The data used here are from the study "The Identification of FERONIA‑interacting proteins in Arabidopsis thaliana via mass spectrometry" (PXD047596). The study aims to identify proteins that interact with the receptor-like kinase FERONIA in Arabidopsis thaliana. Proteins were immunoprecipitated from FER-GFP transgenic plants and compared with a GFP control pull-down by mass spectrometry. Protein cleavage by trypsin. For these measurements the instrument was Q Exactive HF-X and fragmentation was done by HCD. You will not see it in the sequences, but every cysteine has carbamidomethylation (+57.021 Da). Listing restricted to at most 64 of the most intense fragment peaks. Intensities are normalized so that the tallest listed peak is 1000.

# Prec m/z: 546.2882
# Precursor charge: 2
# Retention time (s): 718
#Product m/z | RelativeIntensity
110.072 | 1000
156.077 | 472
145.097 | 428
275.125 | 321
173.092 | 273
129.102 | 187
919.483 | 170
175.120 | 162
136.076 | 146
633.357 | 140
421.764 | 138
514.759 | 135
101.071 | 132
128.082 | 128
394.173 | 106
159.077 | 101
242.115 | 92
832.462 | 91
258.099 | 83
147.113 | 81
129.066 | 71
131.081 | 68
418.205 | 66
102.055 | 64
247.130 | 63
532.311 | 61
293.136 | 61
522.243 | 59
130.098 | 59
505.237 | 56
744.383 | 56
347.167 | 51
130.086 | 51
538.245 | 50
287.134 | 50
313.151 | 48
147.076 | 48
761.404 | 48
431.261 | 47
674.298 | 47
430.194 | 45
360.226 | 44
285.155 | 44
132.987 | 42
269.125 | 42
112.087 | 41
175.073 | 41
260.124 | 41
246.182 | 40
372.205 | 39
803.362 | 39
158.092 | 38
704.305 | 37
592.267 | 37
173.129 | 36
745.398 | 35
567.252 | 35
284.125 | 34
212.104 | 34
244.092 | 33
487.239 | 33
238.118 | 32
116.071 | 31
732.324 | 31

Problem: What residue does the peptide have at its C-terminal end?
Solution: Lysine [K].

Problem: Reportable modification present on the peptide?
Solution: The answer is no.

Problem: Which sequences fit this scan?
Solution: TASAQTTANVK
Estimated confidence: 99%
Other candidates: none found

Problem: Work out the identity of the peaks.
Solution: a2 145.097 | b2 173.092 | y1-H2O 129.102 | y9 919.483 | y6 633.357 | Imm-Q 101.071 | b3-H2O 242.115 | y8 832.462 | y1 147.113 | y5 532.311 | y7-NH3 744.383 | y1-NH3 130.086 | internal SAQ 287.134 | b4-H2O 313.151 | y4 431.261 | y3 360.226 | internal ANV 285.155 | internal SAQ-H2O 269.125 | b3 260.124 | y2 246.182 | y7-H2O 2+ 372.205